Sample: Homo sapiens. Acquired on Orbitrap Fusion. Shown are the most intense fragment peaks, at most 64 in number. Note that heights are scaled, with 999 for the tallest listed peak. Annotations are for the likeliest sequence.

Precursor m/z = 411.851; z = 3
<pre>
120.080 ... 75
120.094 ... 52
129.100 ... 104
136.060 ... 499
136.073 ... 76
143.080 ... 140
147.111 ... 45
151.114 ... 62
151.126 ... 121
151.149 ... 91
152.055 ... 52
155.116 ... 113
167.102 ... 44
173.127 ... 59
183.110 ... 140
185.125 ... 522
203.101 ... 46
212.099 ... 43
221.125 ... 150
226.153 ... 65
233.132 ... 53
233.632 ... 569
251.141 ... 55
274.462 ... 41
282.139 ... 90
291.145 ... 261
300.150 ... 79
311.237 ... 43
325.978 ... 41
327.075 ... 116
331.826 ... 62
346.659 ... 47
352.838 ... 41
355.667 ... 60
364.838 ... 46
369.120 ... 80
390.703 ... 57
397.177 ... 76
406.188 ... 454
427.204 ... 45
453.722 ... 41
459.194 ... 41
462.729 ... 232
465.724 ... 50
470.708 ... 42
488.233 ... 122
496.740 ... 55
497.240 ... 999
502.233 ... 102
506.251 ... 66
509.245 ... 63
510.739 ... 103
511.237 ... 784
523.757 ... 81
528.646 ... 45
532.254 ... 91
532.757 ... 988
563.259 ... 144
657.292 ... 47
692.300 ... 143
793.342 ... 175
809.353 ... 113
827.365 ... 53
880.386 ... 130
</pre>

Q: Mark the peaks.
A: y(1) = 185.125, y(2) = 300.150, y(3)^2+ = 233.632, y(4)^2+ = 291.145, y(5)^2+ = 355.667, y(6)^2+ = 406.188, y(7)^2+ = 462.729, b(2) = 143.080, y(2)-H2O = 282.139, y(5)-H2O^2+ = 346.659, y(7)-H2O^2+ = 453.722, y(8)-H3PO4^2+ = 497.240, y(9)-H3PO4^2+ = 532.757, b(3)-H3PO4 = 212.099

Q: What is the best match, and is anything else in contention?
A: AAS(+79.97)LTEDR(+10.01)DR(+10.01)
Conf.: almost certain

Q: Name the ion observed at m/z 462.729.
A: It is y(7)^2+ at m/z 462.729: the last 7 residues (LTEDRDR), charge 2+.

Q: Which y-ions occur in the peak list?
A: y1, y2, y3, y4, y5, y6 and y7.